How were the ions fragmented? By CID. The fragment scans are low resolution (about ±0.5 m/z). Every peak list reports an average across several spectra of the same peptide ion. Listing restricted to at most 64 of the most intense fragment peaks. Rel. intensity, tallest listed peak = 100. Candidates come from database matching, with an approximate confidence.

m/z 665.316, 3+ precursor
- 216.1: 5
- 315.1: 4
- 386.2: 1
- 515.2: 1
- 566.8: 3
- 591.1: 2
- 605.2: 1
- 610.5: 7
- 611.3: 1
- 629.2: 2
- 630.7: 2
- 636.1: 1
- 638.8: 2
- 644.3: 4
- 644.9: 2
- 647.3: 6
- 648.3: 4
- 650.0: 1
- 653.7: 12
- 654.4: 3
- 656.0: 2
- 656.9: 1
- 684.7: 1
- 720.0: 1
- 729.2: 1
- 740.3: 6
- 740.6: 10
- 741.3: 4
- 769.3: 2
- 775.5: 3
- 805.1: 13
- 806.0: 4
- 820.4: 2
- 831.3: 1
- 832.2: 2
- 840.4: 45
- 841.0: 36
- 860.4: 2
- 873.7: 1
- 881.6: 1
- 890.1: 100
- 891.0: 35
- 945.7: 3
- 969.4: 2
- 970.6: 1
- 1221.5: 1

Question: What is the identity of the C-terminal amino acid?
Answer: Lysine, K.

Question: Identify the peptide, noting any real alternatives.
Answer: SQVAEFISYHFDEFFK, 99%

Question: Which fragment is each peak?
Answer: {"216.1": "b2", "315.1": "b3", "386.2": "b4", "566.8": "y8++", "610.5": "y9++", "644.3": "b6-H2O", "740.6": "y11++", "775.5": "b7", "805.1": "y12++", "840.4": "y13++", "890.1": "y14++", "969.4": "y7", "970.6": "y7 isotope"}